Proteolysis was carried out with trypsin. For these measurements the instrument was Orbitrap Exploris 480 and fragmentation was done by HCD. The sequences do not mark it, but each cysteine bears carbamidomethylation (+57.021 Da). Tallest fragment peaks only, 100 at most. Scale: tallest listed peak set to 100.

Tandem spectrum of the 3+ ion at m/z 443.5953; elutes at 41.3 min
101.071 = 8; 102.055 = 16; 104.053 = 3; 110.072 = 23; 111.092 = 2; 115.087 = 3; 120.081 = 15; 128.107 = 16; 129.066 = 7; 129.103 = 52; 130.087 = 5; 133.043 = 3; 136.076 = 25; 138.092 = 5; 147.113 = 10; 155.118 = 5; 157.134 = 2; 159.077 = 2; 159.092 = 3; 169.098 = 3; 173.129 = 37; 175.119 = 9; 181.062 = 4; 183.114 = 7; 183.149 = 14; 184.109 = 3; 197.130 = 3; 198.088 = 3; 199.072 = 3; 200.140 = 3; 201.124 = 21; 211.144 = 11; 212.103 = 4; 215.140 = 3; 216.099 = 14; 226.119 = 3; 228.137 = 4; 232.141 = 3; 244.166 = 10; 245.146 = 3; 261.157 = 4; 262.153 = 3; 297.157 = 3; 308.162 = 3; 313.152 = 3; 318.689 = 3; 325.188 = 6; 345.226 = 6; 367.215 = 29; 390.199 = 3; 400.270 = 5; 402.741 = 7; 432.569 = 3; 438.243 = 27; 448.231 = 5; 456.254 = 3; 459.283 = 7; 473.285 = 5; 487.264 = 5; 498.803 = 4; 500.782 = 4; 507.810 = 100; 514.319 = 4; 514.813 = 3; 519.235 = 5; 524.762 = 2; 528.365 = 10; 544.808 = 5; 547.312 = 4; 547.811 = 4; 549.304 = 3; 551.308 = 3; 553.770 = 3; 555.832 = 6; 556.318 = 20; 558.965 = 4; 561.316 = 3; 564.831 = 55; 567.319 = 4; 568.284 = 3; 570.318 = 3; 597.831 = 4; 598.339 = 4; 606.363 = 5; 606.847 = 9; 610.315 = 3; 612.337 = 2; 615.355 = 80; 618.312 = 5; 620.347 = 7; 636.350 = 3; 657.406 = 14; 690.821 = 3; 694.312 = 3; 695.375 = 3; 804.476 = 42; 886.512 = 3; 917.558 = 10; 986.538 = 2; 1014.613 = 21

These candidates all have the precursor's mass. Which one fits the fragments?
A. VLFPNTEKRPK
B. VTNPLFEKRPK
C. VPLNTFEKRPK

Result: B, VTNPLFEKRPK. Match counts for b and y ions: 6 for A, 14 for B and 9 for C.

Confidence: confident
Identified fragments:
507.810 y8 2+
615.355 y10 2+
564.831 y9 2+
129.103 y1-H2O
804.476 y6
173.129 a2
201.124 b2
1014.613 y8
556.318 y9-NH3 2+
102.055 imm. E
120.081 imm. F
183.149 internal PL-CO
657.406 y5
216.099 internal TN
211.144 internal PL
917.558 y7
528.365 y4
244.166 y2
147.113 y1
606.847 y10-NH3 2+
183.114 b2-H2O
459.283 y7 2+
402.741 y6 2+
325.188 internal NPL
400.270 y3
130.087 y1-NH3
498.803 y8-H2O 2+
212.103 internal NP
313.152 internal TNP
198.088 internal TN-H2O
456.254 b8-H2O 2+
297.157 b3-H2O
561.316 internal FEKR
184.109 internal NP-CO